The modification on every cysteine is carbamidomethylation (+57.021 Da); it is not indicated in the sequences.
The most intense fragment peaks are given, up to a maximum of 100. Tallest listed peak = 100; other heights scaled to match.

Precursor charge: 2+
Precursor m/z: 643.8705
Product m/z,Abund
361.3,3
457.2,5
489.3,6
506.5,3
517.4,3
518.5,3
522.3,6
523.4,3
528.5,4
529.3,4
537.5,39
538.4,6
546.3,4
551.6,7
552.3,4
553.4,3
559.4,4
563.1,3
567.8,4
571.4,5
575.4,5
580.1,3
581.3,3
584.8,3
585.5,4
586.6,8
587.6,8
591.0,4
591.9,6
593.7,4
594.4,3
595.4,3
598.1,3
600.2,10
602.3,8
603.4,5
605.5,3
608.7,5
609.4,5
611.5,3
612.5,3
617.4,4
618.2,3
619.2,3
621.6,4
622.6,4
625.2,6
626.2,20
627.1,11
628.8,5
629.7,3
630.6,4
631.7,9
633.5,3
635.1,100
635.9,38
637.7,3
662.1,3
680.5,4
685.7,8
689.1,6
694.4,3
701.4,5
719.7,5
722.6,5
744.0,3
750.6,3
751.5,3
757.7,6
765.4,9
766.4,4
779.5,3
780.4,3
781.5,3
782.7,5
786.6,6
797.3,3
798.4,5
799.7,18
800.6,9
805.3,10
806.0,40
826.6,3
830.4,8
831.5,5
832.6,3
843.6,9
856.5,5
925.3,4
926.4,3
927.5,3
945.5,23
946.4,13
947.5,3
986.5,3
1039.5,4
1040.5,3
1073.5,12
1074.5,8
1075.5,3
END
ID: NVKDEVLQLTK
Conf.: 0.99
Error: +1.8 ppm
Share of listed intensity explained: 34%
Cleavages seen: 7 of 10
Order not fixed by the main ion series: N1-V2, Q8-L9, T10-K11
Identified fragments: 489.3 y4 | 602.3 y5 | 701.4 y6 | 830.4 y7 | 945.5 y8 | 1073.5 y9 | 537.5 y9++ | 457.2 b4 | 798.4 b7 | 1039.5 b9 | 635.1 precursor-H2O++ | 831.5 y7 isotope | 946.4 y8 isotope | 1040.5 b9 isotope | 1074.5 y9 isotope

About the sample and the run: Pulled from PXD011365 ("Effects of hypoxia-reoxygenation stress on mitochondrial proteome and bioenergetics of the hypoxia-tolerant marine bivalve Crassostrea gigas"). Derived from Magallana gigas. Sample conditions: material: gill mitochondria; extract: phosphoprotein-enriched mitochondrial proteins. Cleaved with trypsin. MS2 resolution: low (0.5 m/z tolerance).